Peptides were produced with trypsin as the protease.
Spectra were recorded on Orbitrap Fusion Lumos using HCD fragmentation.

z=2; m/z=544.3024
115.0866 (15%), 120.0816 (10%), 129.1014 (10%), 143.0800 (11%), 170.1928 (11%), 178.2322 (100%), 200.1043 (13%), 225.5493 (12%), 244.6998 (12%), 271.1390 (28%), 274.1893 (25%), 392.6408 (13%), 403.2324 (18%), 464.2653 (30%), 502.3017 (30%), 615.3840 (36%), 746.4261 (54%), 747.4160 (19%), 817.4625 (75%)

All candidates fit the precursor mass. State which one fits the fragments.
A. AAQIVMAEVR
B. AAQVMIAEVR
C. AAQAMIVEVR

The peptide is AAQAMIVEVR (C). Matching b and y ions: 5 for A, 5 for B and 8 for C.

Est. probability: 99%
Ions assigned: 274.1893: y2 | 403.2324: y3 | 502.3017: y4 | 615.3840: y5 | 746.4261: y6 | 817.4625: y7 | 143.0800: b2 | 271.1390: b3 | 464.2653: y8-18^2 | 115.0866: a2 | 200.1043: int. AQ